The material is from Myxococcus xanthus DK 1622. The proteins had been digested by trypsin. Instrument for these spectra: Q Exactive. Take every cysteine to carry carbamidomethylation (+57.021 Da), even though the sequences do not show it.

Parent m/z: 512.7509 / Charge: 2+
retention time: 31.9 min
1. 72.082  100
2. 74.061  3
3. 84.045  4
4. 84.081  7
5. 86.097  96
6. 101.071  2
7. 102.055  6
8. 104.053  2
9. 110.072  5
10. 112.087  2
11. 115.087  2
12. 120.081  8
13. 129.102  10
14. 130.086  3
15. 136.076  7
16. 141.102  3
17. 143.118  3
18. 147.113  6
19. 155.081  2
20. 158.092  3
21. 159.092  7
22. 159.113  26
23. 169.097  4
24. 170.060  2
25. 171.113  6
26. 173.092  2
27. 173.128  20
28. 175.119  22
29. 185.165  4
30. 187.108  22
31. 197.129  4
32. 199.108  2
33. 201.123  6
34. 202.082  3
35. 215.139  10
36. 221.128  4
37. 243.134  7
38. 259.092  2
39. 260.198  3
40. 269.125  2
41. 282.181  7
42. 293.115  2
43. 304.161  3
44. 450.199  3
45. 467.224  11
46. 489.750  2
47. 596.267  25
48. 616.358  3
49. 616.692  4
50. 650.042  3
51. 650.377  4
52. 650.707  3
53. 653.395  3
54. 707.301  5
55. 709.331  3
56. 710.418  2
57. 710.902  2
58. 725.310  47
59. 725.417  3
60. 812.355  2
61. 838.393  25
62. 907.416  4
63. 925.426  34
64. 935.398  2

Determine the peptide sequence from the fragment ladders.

The uncharged mass of the precursor at m/z 512.7509 (2+) is 1023.487 Da.

y ladder, starting at 19.018 for water plus a proton, read from the C-terminus:
y1 175.119: +156.101 = R
y2 304.161: +129.042 = E
y3 467.224: +163.063 = Y
y4 596.267: +129.043 = E
y5 725.310: +129.043 = E
y6 838.393: +113.083 = L/I
y7 925.426: +87.033 = S
From: last y ion; to: whole peptide (MH+); difference: 99.07 = V

The matched sequence, VSIEEYER, has a theoretical mass of 1023.487 Da. The masses do not tell L from I, so that choice is not read from the ladders.

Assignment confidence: 99%
Fragment assignments: 72.082 [Imm-V], 84.045 [Imm-E-H2O], 86.097 [Imm-L/I], 102.055 [Imm-E], 112.087 [Imm-R-NH3], 136.076 [Imm-Y], 158.092 [y1-NH3], 159.113 [a2], 169.097 [b2-H2O], 173.128 [int(SI-CO)], 175.119 [y1], 187.108 [b2], 201.123 [int(SI)], 215.139 [int(IE-CO)], 243.134 [int(IE)], 259.092 [int(EE)], 282.181 [b3-H2O], 293.115 [int(EY)], 304.161 [y2], 450.199 [y3-NH3], 467.224 [y3], 596.267 [y4], 707.301 [y5-H2O], 725.310 [y5], 838.393 [y6], 907.416 [y7-H2O], 925.426 [y7]